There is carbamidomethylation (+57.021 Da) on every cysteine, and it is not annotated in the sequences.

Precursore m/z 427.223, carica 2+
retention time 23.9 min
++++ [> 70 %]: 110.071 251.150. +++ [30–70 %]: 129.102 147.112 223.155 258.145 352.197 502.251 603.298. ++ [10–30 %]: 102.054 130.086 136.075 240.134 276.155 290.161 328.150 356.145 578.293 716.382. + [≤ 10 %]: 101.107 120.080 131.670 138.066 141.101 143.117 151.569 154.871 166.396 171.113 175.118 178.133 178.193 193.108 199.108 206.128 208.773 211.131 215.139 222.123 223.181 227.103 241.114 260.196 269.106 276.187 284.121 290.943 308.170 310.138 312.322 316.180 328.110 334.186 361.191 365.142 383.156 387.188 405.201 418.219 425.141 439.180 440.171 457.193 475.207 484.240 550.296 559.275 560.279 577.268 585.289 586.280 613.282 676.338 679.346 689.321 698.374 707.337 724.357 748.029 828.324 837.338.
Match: HLTPEEK
Confidence: very strong
Calculated mass: 852.4341 Da
Cleavages seen: 6 of 6
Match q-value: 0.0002
Neutral mass: 852.431 Da
Residues the ladder does not order: none
Annotation:
immonium H	110.071
b2	251.150
a2	223.155
y1-H2O	129.102
y4	502.251
y5	603.298
b3	352.197
y2-H2O	258.145
y1	147.112
y2	276.155
y1-NH3	130.086
b5	578.293
y6	716.382
immonium E	102.054
int PEE	356.145
int TPE	328.150
int PE	227.103
b6	707.337
precursor-H2O 2+	418.219
int TPEE	457.193
y6-H2O	698.374
int TP	199.108
y3-H2O	387.188
b6-H2O	689.321
b5-H2O	560.279
y4-H2O	484.240
y5-H2O	585.289
int LT	215.139
int TPE-H2O	310.138
a5	550.296
int TP-CO	171.113
y3	405.201
b3-H2O	334.186
immonium K	101.107

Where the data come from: The analysed material came from Homo sapiens. Sample details: material: retinal pigment epithelium, organelle-enriched fraction; clinical group: no AMD (Minnesota Grading System stage 1). Digestion: trypsin. Acquisition instrument: Orbitrap Fusion Lumos.